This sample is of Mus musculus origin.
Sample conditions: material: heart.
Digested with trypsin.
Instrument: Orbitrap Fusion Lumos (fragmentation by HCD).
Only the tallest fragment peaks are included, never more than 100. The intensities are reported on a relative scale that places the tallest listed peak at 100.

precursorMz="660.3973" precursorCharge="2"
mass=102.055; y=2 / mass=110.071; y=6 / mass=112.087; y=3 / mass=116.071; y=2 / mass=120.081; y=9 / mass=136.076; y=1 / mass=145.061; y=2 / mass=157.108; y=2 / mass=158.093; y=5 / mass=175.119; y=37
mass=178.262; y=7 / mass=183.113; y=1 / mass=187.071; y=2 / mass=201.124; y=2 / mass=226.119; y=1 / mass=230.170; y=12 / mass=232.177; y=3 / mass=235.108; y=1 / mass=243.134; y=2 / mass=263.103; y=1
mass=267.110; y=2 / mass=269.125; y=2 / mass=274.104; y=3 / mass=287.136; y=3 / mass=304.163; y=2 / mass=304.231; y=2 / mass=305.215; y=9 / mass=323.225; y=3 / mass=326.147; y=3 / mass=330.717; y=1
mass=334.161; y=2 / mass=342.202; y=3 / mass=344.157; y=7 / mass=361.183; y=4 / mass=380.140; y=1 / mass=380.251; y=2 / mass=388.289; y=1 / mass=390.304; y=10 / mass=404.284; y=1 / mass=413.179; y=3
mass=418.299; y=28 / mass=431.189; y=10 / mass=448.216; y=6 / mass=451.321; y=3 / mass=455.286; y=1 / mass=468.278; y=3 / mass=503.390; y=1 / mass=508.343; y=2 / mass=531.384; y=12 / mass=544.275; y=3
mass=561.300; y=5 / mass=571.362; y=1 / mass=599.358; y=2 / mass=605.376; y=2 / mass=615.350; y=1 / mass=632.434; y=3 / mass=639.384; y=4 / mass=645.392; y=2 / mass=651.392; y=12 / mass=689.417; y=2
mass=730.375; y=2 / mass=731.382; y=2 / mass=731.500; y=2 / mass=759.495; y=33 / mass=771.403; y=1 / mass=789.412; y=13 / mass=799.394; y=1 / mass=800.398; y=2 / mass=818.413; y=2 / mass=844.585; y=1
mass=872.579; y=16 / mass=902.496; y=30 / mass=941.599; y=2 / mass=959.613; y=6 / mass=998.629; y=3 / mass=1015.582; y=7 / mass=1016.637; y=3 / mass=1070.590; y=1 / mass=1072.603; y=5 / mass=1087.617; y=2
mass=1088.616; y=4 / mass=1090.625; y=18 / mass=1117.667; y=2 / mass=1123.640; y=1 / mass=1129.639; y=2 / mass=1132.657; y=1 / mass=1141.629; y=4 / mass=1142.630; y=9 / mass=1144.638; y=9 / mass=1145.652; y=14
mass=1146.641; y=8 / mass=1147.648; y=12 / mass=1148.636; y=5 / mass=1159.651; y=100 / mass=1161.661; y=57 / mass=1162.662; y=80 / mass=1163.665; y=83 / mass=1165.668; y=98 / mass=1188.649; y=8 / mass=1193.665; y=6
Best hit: [TMTpro]-LLEVLSGER, probability 50%; else [TMTpro]-LLEVISGER, probability 50%
Leucine and isoleucine cannot be told apart here.
Observed mass: 1318.780 Da
Fragment assignments (best match): y1 175.119, y2 304.163, y3 361.183, y4 448.216, y5 561.300, y7 789.412, y8 902.496, b1 418.299, b2 531.384, b4 759.495, b5 872.579, b6 959.613, b7 1016.637, y1-H2O 157.108, y1-NH3 158.093, y2-NH3 287.136, y3-NH3 344.157, y4-NH3 431.189, y5-NH3 544.275, y7-H2O 771.403, b6-H2O 941.599, b7-H2O 998.629, a1 390.304, a2 503.390, a3 632.434, a4 731.500, a5 844.585, p-H2O(2+) 651.392, int. SGE 274.104, int. LEV 342.202, int. LEVL 455.286, E immonium 102.055, R-NH3 immonium 112.087, intact tag 305.215